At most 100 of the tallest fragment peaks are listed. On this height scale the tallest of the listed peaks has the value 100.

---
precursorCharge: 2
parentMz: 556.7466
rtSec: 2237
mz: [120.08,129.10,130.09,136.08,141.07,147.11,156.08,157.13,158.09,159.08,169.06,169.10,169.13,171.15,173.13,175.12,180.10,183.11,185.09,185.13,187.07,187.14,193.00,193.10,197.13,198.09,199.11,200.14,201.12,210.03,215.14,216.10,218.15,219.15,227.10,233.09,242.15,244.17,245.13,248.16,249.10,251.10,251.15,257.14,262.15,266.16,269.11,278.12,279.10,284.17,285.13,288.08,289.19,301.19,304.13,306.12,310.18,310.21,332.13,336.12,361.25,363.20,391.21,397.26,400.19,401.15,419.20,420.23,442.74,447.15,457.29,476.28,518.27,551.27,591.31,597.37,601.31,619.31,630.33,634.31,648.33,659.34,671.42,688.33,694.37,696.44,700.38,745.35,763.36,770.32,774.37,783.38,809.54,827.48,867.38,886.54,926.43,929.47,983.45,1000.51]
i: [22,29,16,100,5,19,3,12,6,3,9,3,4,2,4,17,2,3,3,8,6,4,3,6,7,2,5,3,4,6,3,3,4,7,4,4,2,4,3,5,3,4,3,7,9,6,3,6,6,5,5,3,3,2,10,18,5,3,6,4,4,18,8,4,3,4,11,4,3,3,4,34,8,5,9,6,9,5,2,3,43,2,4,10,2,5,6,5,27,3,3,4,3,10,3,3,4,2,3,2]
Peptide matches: {"EGYN[Deamidated]GDLTSR": 0.65, "EGYN[Deamidated]GDITSR": 0.35}
The sequence fits with Ile and with Leu.
Fragment assignments (top candidate): 136.08 imm Y, 158.09 y1-NH3, 159.08 a2, 169.06 b2-H2O, 175.12 y1, 187.07 b2, 187.14 internal LT-CO, 197.13 internal LT-H2O, 215.14 internal LT, 245.13 y2-NH3, 251.10 internal YN[Deamidated]-CO, 262.15 y2, 279.10 internal YN[Deamidated], 288.08 internal N[Deamidated]GD, 332.13 b3-H2O, 336.12 internal GYN[Deamidated], 363.20 y3, 447.15 b4-H2O, 476.28 y4, 591.31 y5, 648.33 y6, 745.35 y7-H2O, 763.36 y7, 926.43 y8, 983.45 y9

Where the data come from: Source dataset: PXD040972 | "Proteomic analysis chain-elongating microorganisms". Sample conditions: organism: Clostridium kluyveri-dominated enrichment culture; material: cell pellet; medium: mineral medium. Peptides were generated by digestion with trypsin. These are HCD spectra acquired on Q Exactive.